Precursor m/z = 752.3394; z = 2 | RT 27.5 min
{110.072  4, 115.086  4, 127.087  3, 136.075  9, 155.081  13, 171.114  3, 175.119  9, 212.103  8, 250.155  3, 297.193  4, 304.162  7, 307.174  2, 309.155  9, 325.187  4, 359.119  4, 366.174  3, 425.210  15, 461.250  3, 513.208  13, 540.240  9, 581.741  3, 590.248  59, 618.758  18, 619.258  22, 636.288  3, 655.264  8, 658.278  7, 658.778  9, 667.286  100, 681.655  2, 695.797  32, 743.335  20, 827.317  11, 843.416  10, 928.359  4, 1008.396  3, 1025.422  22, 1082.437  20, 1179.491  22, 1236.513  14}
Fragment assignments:
| m/z | ion |
|---|---|
| 175.119 | y1 +R |
| 425.210 | y3 +YS |
| 540.240 | y4 +D |
| 655.264 | y5 +D |
| 827.317 | y7 +GD |
| 928.359 | y8 +T |
| 1025.422 | y9 +P |
| 513.208 | y9^2 |
| 1082.437 | y10 +G |
| 1179.491 | y11 +P |
| 590.248 | y11^2 |
| 1236.513 | y12 +G |
| 618.758 | y12^2 |
| 667.286 | y13^2 +P |
| 695.797 | y14^2 +G |
| 171.114 | b2 +LG |
| 325.187 | b4 +PG |
| 1008.396 | y9-NH3 |
| 581.741 | y11-NH3^2 |
| 658.278 | y13-H2O^2 |
| 658.778 | y13-NH3^2 |
| 250.155 | b3-H2O |
| 307.174 | b4-H2O |
| 461.250 | b6-H2O |
| 297.193 | a4 |
| 743.335 | parent-H2O^2 |
| 127.087 | int. GP-CO |
| 155.081 | int. GP |
| 212.103 | int. GPG |
| 309.155 | int. GPGP |
| 136.075 | Imm-Y |
| 619.258 | y12^2 iso1 |
Top hit: LGPGPGPTGDDDYSR
Assignment confidence: 99%
PTMs: none
Molecular formula: C63H94N18O25
Share of listed intensity explained: 93%
Protein match: Probable thioesterase PNKD (PNKD, Q8N490)
Species: Homo sapiens
Precursor neutral mass: 1502.664 Da
Order taken from the database: G9-D10, Y13-S14

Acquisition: organism=Homo sapiens. The sample: method: Q Exactive, LC-MS/MS. Spectra were acquired by HCD fragmentation.